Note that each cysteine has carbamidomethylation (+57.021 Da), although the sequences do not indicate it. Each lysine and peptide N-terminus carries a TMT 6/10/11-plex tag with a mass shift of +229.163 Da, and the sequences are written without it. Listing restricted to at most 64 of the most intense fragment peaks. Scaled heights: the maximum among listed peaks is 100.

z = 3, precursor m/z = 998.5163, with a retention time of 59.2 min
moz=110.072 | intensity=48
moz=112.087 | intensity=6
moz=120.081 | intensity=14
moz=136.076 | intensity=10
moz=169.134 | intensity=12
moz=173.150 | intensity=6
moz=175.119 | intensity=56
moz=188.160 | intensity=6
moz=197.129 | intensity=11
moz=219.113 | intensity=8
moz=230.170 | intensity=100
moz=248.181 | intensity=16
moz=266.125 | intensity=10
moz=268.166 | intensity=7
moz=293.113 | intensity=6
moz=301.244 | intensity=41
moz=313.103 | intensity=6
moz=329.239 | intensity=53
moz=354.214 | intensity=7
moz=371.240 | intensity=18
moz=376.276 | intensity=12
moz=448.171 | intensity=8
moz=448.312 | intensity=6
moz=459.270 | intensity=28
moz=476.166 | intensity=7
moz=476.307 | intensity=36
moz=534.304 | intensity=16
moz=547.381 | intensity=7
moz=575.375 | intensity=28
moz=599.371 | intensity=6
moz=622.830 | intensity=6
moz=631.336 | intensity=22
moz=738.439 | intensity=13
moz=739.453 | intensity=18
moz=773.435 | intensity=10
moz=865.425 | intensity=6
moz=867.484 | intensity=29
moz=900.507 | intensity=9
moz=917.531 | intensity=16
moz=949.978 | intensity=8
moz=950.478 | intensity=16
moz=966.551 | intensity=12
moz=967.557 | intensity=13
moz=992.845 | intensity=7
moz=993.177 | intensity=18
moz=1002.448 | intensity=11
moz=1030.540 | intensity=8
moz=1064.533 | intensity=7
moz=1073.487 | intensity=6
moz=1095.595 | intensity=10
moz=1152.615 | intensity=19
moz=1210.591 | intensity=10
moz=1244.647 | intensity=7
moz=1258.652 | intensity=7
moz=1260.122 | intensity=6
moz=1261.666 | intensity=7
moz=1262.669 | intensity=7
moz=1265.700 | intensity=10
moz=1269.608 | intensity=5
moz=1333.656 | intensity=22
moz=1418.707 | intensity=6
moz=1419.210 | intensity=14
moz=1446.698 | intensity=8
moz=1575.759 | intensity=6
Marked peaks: 175.12 y1; 371.24 y3; 534.30 y4; 917.53 y7; 459.27 y7 2+; 1261.67 y10; 631.34 y10 2+; 949.98 y16 2+; 329.24 b1; 476.31 b2; 575.38 b3; 738.44 b4; 867.48 b5; 966.55 b6; 1095.60 b7; 1152.62 b8; 1265.70 b9; 354.21 y3-NH3; 900.51 y7-NH3; 1244.65 y10-NH3; 1446.70 y12-NH3; 301.24 a1; 448.31 a2; 547.38 a3; 992.85 precursor-NH3 3+; 169.13 int PV-CO; 197.13 int PV; 266.13 int HQ; 293.11 int YE; 110.07 imm. H; 112.09 imm. R-NH3; 120.08 imm. F; 136.08 imm. Y; 230.17 intact tag; 950.48 y16 2+ isotope; 967.56 b6 isotope; 993.18 precursor-NH3 3+ isotope; 1262.67 y10 isotope
Peptide candidates:
#1 VFVYEVEGLHQSDQTDLNRYPVR (prob. 0.99)
PTMs: only the fixed ones | Calculated mass: 2992.5246 Da | Measured neutral mass: 2992.527 Da | Residues whose order the peaks leave open: H10-D13, Q14-D16, L17-R19, P21-V22

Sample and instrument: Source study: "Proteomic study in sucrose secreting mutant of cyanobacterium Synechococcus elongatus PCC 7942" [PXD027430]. Origin (species): Synechococcus elongatus PCC 7942 = FACHB-805. Protein pellets digested with trypsin in ammonium bicarbonate/trifluoroethanol after TCEP/iodoacetamide; C18 StageTip cleanup; TMT labelling, pooled, SepPak cleanup; nanoLC C18 125 min gradient; Q Exactive HF-X, top-10 HCD. Conditions of this sample: strain: PCC 7942. Digested with trypsin.